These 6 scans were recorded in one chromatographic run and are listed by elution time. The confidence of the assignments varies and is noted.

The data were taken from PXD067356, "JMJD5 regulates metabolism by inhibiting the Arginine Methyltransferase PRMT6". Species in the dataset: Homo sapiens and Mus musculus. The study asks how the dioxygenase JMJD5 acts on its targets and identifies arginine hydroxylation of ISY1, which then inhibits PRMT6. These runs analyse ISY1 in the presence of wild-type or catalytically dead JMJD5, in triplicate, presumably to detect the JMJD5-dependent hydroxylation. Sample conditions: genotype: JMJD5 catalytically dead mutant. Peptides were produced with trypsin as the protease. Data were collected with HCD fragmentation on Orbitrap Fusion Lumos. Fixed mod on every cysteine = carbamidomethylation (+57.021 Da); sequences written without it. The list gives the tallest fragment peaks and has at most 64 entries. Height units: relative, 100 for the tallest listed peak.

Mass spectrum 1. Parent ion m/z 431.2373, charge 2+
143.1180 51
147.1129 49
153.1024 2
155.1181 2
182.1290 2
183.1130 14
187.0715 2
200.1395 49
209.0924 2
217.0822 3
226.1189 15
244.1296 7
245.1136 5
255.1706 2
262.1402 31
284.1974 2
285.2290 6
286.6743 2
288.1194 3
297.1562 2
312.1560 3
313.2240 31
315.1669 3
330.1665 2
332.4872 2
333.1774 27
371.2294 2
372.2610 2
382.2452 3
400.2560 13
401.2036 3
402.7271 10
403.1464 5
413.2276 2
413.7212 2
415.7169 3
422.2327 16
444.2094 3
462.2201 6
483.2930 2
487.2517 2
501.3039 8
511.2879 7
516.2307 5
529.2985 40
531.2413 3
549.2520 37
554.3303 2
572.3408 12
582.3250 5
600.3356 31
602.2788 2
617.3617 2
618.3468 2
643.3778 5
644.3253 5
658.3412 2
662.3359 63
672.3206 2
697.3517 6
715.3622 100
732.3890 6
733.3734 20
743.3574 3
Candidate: GK[Methyl]ISEADK, possible or GK[Methyl]LSEADK, possible
These differ only by I and L, which have the same mass.
Fragment assignments under the best match:
143.1180 51 unassigned
147.1129 49 y1+
153.1024 2 unassigned
155.1181 2 unassigned
182.1290 2 b2-H2O+
183.1130 14 b2-NH3+
187.0715 2 int. AD
200.1395 49 b2+
209.0924 2 unassigned
217.0822 3 int. SE
226.1189 15 unassigned
244.1296 7 y2-H2O+
245.1136 5 y2-NH3+
255.1706 2 unassigned
262.1402 31 y2+
284.1974 2 unassigned
285.2290 6 a3+
286.6743 2 unassigned
288.1194 3 int. SEA
297.1562 2 unassigned
312.1560 3 int. ISE-H2O
313.2240 31 b3+
315.1669 3 y3-H2O+
330.1665 2 int. ISE
332.4872 2 unassigned
333.1774 27 y3+
371.2294 2 unassigned
372.2610 2 a4+
382.2452 3 b4-H2O+
400.2560 13 b4+
401.2036 3 int. ISEA
402.7271 10 y7++
403.1464 5 int. SEAD
413.2276 2 unassigned
413.7212 2 unassigned
415.7169 3 unassigned
422.2327 16 p-H2O++
444.2094 3 y4-H2O+
462.2201 6 y4+
483.2930 2 unassigned
487.2517 2 unassigned
501.3039 8 a5+
511.2879 7 b5-H2O+
516.2307 5 unassigned
529.2985 40 b5+
531.2413 3 y5-H2O+
549.2520 37 y5+
554.3303 2 unassigned
572.3408 12 a6+
582.3250 5 b6-H2O+
600.3356 31 b6+
602.2788 2 unassigned
617.3617 2 unassigned
618.3468 2 unassigned
643.3778 5 unassigned
644.3253 5 y6-H2O+
658.3412 2 unassigned
662.3359 63 y6+
672.3206 2 unassigned
697.3517 6 b7-H2O+
715.3622 100 b7+
732.3890 6 unassigned
733.3734 20 unassigned
743.3574 3 unassigned

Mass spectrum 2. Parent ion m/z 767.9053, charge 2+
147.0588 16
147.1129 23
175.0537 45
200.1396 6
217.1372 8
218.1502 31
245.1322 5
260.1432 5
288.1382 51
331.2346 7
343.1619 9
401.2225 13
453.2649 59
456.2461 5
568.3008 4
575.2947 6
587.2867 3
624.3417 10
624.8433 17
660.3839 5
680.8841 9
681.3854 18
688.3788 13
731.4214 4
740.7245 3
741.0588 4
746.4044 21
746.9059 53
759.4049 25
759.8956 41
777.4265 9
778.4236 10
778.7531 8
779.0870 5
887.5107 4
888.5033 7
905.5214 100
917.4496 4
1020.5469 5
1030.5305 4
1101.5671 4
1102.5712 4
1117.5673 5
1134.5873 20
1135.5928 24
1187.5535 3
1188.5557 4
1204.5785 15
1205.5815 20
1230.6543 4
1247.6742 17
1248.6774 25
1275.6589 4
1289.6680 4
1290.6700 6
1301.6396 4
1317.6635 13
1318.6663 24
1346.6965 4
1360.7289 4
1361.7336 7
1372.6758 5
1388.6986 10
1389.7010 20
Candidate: none found

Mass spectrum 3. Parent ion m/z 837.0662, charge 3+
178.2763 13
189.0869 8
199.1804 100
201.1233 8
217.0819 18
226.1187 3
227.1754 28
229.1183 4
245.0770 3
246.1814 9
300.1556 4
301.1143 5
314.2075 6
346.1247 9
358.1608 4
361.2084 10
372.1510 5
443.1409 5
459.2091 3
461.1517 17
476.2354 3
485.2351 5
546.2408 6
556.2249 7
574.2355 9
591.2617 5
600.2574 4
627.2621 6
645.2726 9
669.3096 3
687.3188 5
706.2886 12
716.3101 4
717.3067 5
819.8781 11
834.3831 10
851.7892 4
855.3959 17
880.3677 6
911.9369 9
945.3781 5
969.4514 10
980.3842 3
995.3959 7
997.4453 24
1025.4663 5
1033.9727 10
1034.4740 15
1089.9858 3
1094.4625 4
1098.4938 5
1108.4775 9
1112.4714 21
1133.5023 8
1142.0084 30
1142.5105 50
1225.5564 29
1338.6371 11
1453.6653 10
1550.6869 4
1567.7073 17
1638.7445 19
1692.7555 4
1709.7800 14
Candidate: unassigned

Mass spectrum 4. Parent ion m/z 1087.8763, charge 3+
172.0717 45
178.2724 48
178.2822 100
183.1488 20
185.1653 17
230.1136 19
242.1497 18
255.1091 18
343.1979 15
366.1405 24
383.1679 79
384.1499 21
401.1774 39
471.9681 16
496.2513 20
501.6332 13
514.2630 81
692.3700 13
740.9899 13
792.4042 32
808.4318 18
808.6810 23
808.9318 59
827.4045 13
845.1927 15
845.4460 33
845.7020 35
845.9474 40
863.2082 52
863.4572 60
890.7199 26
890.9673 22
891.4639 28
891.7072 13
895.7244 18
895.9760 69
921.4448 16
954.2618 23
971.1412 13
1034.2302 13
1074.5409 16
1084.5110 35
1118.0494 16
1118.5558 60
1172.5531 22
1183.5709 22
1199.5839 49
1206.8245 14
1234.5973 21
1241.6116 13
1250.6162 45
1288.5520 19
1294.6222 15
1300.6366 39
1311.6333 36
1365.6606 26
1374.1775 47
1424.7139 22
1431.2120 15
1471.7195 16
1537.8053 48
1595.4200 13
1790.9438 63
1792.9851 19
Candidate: unknown

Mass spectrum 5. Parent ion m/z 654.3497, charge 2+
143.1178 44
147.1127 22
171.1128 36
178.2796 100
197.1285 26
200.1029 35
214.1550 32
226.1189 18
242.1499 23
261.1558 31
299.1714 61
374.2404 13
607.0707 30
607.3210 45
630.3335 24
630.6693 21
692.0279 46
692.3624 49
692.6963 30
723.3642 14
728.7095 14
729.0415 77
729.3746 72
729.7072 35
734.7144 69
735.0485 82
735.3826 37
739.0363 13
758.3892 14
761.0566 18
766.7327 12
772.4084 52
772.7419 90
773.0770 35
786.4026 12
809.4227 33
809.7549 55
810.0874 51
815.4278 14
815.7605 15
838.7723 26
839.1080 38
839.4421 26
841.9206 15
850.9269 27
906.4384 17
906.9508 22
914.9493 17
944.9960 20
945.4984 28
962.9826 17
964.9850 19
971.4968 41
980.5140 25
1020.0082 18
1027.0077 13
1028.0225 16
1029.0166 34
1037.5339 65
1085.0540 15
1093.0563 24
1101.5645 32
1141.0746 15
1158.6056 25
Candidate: unknown

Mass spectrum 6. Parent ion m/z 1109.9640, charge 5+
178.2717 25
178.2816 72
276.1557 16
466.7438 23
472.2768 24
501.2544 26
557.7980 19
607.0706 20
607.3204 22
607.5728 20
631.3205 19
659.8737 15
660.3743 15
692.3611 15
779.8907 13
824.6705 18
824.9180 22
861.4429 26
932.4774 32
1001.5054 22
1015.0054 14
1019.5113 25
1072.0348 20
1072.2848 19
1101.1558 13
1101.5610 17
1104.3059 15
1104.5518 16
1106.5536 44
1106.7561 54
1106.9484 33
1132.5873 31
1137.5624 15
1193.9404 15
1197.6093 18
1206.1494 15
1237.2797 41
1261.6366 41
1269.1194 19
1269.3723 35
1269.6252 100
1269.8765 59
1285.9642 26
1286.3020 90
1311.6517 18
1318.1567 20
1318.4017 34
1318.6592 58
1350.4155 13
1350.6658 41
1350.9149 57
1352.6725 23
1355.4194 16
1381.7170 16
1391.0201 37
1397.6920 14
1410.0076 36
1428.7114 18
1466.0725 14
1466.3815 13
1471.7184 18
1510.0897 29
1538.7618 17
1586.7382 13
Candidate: no peptide assigned